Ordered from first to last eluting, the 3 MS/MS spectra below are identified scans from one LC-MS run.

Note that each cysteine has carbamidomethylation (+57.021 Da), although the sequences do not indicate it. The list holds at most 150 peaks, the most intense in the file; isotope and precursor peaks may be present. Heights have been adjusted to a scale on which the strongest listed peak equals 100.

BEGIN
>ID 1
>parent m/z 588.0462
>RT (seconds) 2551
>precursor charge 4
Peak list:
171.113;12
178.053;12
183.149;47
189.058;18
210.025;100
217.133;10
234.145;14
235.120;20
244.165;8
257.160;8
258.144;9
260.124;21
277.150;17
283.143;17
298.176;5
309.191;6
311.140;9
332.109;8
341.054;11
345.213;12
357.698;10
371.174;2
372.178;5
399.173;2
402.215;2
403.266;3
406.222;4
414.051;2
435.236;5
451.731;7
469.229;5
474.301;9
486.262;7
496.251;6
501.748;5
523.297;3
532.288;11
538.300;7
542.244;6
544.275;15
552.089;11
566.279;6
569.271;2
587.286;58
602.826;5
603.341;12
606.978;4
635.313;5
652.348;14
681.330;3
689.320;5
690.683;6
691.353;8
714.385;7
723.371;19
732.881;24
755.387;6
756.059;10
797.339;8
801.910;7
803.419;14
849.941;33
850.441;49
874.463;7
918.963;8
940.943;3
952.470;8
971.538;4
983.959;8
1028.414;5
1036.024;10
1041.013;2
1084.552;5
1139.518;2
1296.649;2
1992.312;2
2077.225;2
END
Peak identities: 403.266 y3, 474.301 y4, 603.341 y5, 803.419 y7, 402.215 y7²⁺, 874.463 y8, 486.262 y9²⁺, 983.959 y18²⁺, 171.113 b2, 257.160 y2-H2O, 258.144 y2-NH3, 714.385 y6-H2O, 357.698 y6-H2O²⁺, 1296.649 y13-CH4SO
Candidate: VAPLSEDFKGQM(ox)GPAAEEAKQK at M+2
Confidence: 85%
Other possibilities: none
Formula: C101H163N27O35S
Bond coverage: 8 of 21
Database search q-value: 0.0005

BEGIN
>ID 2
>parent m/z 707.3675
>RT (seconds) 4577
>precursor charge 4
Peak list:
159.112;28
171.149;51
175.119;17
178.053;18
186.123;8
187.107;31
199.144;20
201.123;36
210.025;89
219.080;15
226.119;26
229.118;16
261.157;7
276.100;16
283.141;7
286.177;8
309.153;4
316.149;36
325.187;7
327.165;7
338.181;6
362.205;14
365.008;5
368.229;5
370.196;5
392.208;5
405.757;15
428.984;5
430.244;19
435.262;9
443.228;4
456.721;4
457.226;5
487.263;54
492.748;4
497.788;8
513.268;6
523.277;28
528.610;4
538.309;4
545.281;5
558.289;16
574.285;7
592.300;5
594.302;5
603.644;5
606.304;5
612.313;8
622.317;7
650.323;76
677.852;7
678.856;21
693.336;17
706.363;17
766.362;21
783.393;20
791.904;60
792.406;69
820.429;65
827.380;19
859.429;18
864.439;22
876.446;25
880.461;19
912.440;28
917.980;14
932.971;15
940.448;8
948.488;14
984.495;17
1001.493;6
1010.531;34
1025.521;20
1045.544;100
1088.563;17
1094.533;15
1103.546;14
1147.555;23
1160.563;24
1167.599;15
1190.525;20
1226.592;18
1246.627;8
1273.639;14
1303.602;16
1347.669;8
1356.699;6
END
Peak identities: 261.157 y2, 362.205 y3, 592.300 y5, 693.336 y6, 984.495 y8, 492.748 y8²⁺, 1147.555 y9, 574.285 y9²⁺, 1246.627 y10, 1347.669 y11, 1010.531 y17²⁺, 1088.563 y19²⁺, 1167.599 y21²⁺, 880.461 y24³⁺, 187.107 b2, 650.323 b7, 859.429 y14-NH3²⁺, 327.165 b4-H2O, 159.112 a2, 622.317 a7, 286.177 VSV internal
Candidate: VSTGFGTGVSVVQMKTVYYKTTETNK at M+1
Confidence: 90%
Other possibilities: none
Formula: C125H201N31O41S
Bond coverage: 12 of 25
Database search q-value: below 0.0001
Organism: Salmo salar

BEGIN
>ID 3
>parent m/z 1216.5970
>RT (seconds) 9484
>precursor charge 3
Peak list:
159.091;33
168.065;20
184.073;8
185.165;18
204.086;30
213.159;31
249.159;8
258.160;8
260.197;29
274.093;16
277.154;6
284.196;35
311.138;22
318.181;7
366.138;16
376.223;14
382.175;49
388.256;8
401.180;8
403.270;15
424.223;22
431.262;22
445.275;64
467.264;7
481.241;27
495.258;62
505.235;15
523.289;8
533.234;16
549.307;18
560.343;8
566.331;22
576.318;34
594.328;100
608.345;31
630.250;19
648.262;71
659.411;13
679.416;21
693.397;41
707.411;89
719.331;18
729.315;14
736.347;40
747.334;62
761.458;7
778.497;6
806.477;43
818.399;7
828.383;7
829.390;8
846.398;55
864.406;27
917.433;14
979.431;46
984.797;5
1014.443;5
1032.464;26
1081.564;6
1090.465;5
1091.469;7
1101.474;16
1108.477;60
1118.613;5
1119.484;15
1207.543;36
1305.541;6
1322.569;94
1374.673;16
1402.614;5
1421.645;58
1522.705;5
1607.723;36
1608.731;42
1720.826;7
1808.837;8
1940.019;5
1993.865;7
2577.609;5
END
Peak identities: 260.197 y2, 388.256 y3, 445.275 y4, 576.318 y5, 736.347 y6, 864.406 y7, 979.431 y8, 1108.477 y9, 1207.543 y10, 1322.569 y11, 1421.645 y12, 1607.723 y13, 1720.826 y14, 213.159 b2, 284.196 b3, 431.262 b4, 594.328 b5, 707.411 b6, 806.477 b7, 1118.613 b10, 719.331 y6-NH3, 1090.465 y9-H2O, 1305.541 y11-NH3, 185.165 a2, 403.270 a4, 566.331 a5, 679.416 a6, 249.159 YI-CO internal, 277.154 YI internal, 311.138 FY internal, 318.181 VAF internal, 376.223 YIV internal, 382.175 AFY internal, 401.180 WVD internal, 424.223 FYI internal, 481.241 VAFY internal, 495.258 AFYI internal, 523.289 FYIV internal, 533.234 PSQGY internal, 648.262 PSQGYD internal, 159.091 immonium W, 1091.469 y9-H2O iso1, 1608.731 y13 iso1
Candidate: LVAFYIVPSQGYDVVADSLWVDVEDQCMGQLK at M+3
Confidence: 98%
Other possibilities: none
Formula: C165H250N38O51S2
Bond coverage: 20 of 31
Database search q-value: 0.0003
Organism: Salmo salar

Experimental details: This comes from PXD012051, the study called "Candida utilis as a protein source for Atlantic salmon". The sample was obtained from Salmo salar. Recorded for this sample: material: blood plasma. The proteins had been digested by trypsin. Acquisition instrument: Q Exactive.